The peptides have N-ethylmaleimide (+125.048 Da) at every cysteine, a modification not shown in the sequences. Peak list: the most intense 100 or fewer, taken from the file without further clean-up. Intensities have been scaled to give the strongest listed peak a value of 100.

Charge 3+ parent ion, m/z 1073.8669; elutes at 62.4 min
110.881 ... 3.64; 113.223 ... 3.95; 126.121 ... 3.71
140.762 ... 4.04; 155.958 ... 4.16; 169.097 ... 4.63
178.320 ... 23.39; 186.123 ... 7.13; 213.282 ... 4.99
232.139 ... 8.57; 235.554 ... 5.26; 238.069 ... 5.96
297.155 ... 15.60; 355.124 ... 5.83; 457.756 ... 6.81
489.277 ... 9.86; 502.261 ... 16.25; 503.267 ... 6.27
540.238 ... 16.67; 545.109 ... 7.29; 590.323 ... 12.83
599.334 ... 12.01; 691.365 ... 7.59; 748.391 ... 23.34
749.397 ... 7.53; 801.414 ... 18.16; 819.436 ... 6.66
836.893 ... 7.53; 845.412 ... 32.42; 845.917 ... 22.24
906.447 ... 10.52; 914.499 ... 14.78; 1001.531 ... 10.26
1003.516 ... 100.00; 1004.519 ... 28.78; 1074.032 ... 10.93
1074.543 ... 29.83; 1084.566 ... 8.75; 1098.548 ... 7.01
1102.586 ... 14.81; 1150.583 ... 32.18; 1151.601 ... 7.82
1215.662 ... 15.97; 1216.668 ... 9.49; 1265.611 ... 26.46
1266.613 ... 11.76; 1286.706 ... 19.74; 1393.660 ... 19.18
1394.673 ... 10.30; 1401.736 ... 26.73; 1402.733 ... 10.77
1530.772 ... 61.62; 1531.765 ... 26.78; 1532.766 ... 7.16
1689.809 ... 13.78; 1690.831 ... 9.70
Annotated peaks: int PA = 169.097, y(2) = 232.139, int PAQ = 297.155, b(9)(2+) = 457.756, y(5) = 489.277, y(11)(2+) = 502.261, int PAQQD = 540.238, y(6) = 590.323, b(12)-H2O(2+) = 599.334, y(7) = 691.365, y(8) = 748.391, y(8) 13C = 749.397, b(8) = 801.414, y(9) = 819.436, y(17)-NH3(2+) = 836.893, y(17)(2+) = 845.412, y(17)(2+) 13C = 845.917, y(10) = 906.447, b(9) = 914.499, b(10) = 1001.531, y(11) = 1003.516, y(11) 13C = 1004.519, b(11)-H2O = 1084.566, b(11) = 1102.586, y(12) = 1150.583, b(12) = 1215.662, b(12) 13C = 1216.668, y(13) = 1265.611, y(13) 13C = 1266.613, b(13) = 1286.706, y(14) = 1393.660, y(14) 13C = 1394.673, b(14) = 1401.736, b(14) 13C = 1402.733, b(15) = 1530.772, b(15) 13C = 1531.765, b(15) 13C2 = 1532.766, y(17) = 1689.809
Putative IDs:
1. RLAASTSNLSTLADEPAQQDFPSAGTTGSLGR (confidence 99%)
Modified residues: none
Chemical formula: C134H219N41O51
Theoretical neutral mass: 3218.5804 Da
Error: -0.5 ppm
Backbone bonds with an ion: 19 of 31
Stretches of unproven order: R1-N8, P16-Q18, G28-L30, G31-R32

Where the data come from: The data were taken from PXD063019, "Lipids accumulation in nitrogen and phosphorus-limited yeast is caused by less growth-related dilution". Species in the dataset: Yarrowia lipolytica and Rhodotorula toruloides. The sample: strain: IFO0880; material: cells; method: label-free data-dependent acquisition, Orbitrap Fusion Lumos. Proteolysis: trypsin. Acquired with HCD fragmentation.